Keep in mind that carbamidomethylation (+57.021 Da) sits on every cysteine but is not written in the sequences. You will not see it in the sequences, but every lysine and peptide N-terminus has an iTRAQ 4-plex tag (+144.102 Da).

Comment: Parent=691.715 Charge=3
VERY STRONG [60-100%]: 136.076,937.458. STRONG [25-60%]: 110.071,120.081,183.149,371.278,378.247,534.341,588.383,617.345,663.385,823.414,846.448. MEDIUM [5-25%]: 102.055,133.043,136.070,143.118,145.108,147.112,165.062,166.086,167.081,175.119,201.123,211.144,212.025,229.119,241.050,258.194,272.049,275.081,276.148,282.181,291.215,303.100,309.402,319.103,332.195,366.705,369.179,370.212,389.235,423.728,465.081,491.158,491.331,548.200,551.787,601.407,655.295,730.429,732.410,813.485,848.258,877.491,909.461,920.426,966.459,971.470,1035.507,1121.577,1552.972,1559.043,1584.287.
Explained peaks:
y1	291.22
y2	378.25
y3	491.33
y4	588.38
b1	276.15
b2	389.24
b4	617.35
b5	730.43
b6	877.49
b8	1121.58
imm(E)	102.06
imm(H)	110.07
imm(F)	120.08
intact tag	145.11
Peptide: MLLDIFDENLHPLSK
Est. probability: 99%
Also possible: none in contention
Backbone bonds with an ion: 10 of 14 | Organism: Mus musculus | Observed mass: 2072.123 Da

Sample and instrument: The material is from Mus musculus. Conditions of this sample: material: sperm; itraq mix: Cmtm4 knockout and wild type. Digestion enzyme: trypsin. MS instrument: Q Exactive.